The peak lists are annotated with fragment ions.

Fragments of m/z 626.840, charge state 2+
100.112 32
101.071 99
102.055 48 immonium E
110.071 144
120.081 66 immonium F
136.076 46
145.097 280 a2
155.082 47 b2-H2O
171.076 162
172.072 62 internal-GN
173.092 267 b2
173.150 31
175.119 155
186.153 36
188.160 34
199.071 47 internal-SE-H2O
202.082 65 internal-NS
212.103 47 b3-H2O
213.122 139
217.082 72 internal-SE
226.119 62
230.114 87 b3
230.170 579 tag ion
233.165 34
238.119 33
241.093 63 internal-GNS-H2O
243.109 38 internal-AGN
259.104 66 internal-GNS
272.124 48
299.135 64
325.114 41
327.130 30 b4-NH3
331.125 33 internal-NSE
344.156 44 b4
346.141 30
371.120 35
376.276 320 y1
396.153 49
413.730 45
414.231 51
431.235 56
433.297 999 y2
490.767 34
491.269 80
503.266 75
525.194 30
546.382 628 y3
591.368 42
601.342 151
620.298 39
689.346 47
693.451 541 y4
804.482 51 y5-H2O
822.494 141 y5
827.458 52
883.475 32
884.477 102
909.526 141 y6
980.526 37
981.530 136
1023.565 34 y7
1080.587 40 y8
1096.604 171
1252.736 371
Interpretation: TAGNSEFLGK[TMT6plex], 99%
Chemical formula: C52[13C]4H90N13[15N]O18 | Monoisotopic mass: 1251.6662 Da | Matched intensity: 63% | Cleavages seen: 8 of 9 | Organism: Homo sapiens | Order not shown by the fragments: T1-A2

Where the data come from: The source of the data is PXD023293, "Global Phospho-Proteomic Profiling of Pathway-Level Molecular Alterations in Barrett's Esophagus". Species of origin: Homo sapiens. Experimental condition: material: esophageal biopsy; multiplexed: Barrett's esophagus, paired adjacent normal and non-Barrett's control biopsies. Proteolysis was carried out with trypsin. Data acquired on Q Exactive HF-X. Peaks come from MaxQuant's processed lists, in which most multiply charged fragments are given as 1+.